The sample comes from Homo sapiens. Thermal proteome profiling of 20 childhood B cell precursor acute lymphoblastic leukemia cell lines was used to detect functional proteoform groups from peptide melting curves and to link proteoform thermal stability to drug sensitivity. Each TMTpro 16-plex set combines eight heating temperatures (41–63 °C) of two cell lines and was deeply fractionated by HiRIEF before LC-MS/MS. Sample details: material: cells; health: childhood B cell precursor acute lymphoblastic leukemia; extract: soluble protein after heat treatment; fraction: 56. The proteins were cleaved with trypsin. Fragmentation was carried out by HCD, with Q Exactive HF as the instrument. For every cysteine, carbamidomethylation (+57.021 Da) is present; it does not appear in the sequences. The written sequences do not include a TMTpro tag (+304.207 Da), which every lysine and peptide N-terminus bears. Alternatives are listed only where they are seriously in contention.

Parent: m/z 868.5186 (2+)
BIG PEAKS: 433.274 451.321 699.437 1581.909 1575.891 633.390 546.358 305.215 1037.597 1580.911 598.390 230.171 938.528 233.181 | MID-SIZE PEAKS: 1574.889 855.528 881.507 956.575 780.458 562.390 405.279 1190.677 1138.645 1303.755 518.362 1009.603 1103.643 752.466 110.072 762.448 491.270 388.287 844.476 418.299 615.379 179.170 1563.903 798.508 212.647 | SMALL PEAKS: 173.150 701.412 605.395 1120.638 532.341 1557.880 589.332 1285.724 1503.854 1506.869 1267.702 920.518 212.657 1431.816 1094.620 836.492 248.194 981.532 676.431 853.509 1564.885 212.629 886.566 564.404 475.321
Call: QLSFTGVTFK
P(correct): 99%
Alternatives: none in contention
Mods: only the fixed ones
Chemical formula: C69[13C]14H132N14[15N]4O21
Monoisotopic mass: 1735.0166 Da
Protein's organism: Homo sapiens
Fragment annotation: 305.215 is tag ion, 405.279 is a_1, 433.274 is b_1, 451.321 is y_1, 518.362 is a_2, 546.358 is b_2, 598.390 is y_2, 605.395 is a_3, 615.379 is b_3-H2O, 633.390 is b_3, 699.437 is y_3, 752.466 is a_4, 762.448 is b_4-H2O, 780.458 is b_4, 798.508 is y_4, 853.509 is a_5, 855.528 is y_5, 881.507 is b_5, 920.518 is b_6-H2O, 938.528 is b_6, 956.575 is y_6, 1009.603 is a_7, 1037.597 is b_7, 1103.643 is y_7, 1120.638 is b_8-H2O, 1138.645 is b_8, 1190.677 is y_8, 1267.702 is b_9-H2O, 1285.724 is b_9, 1303.755 is y_9